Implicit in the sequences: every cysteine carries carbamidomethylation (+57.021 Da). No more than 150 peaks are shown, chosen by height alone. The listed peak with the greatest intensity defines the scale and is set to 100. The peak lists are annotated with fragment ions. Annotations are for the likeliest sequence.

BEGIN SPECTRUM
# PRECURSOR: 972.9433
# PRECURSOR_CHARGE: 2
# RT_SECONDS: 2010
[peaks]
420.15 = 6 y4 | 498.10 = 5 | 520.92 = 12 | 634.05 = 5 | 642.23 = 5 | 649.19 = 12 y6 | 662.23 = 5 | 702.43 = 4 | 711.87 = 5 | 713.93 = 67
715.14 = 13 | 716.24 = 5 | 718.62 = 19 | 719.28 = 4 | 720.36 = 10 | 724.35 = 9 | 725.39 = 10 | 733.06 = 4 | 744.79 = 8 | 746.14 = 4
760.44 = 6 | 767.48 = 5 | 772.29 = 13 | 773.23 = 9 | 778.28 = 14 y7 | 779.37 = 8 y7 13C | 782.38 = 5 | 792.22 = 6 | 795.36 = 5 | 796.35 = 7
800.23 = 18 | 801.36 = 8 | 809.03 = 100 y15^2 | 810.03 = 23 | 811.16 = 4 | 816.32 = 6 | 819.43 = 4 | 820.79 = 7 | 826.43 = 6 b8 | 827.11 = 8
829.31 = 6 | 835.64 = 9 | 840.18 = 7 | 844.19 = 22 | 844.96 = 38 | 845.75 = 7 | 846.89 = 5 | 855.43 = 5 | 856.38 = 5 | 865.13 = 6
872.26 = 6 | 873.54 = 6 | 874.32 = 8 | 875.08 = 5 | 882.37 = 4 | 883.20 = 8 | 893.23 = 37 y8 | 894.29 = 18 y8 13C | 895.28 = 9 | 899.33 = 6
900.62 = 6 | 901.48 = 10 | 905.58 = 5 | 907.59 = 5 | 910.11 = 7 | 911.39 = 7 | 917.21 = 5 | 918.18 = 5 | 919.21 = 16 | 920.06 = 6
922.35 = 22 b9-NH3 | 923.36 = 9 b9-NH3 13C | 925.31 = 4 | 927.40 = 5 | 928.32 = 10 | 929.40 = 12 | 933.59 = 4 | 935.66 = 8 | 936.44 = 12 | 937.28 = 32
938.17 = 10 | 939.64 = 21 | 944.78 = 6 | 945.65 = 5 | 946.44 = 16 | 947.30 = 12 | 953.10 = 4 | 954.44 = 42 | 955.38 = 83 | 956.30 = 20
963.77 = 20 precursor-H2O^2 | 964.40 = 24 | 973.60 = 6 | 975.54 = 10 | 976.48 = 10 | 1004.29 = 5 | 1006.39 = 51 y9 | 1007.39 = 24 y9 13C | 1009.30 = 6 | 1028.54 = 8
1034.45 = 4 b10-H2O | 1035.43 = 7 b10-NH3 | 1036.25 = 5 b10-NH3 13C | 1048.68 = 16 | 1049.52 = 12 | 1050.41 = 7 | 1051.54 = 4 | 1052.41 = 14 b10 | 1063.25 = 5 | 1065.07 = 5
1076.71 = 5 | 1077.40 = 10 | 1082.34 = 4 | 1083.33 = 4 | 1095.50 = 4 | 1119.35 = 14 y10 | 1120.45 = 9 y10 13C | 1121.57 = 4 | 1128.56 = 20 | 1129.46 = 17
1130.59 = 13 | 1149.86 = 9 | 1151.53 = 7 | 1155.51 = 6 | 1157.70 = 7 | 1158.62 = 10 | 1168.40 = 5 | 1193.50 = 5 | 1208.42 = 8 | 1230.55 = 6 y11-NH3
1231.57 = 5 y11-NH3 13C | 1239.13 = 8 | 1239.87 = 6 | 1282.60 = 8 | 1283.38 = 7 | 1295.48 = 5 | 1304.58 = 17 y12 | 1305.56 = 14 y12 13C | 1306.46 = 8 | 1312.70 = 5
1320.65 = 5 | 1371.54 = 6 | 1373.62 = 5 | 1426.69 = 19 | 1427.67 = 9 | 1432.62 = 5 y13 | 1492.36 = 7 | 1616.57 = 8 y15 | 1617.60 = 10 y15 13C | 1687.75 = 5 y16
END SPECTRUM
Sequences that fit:
1. QEAPSQGQLLDENDSADK: near certain
Modifications: none
Elemental formula: C78H125N23O35
Calculated monoisotopic mass: 1943.8708 Da
Share of listed intensity explained: 27%
Bonds covered: 10 of 17
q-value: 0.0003

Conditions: Enzyme: trypsin. Fragmentation: CID. Fragment tolerance: 0.5 m/z.